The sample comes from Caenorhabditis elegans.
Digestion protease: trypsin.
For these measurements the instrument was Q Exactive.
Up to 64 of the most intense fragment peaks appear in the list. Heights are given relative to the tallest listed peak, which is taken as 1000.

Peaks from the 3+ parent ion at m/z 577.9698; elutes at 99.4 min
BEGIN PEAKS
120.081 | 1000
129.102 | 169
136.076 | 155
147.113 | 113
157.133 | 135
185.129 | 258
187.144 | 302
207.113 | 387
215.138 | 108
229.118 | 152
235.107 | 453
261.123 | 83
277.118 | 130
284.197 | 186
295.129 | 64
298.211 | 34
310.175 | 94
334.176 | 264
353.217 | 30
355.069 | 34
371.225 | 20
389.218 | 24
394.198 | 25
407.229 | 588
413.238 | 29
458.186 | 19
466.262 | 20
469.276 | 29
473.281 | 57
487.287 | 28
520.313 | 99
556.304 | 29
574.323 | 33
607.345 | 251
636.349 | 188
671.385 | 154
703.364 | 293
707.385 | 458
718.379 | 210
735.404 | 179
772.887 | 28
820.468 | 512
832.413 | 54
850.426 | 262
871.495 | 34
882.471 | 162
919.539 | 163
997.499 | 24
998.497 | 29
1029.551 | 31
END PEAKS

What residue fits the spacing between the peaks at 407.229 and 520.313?
The residue mass of leucine or isoleucine (L/I) is 113.084, which matches the gap of 113.084.

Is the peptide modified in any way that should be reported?
No, none to report.

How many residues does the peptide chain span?
The peptide has 15 residues.

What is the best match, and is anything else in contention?
KVSATSEFFQSLPYK
Match probability: 99%

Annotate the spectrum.
y1 = 147.113, y2 = 310.175, y3 = 407.229, y4 = 520.313, y5 = 607.345, y6 = 735.404, y7 = 882.471, b5 = 487.287, b6 = 574.323, b7 = 703.364, b8 = 850.426, b9 = 997.499, y1-H2O = 129.102, y3-H2O = 389.218, y6-NH3 = 718.379, b5-H2O = 469.276, b6-H2O = 556.304, b8-H2O = 832.413, int PY = 261.123, int EF = 277.118, immonium F = 120.081, immonium Y = 136.076, b9+i = 998.497

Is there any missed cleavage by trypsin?
1 in total, after K1.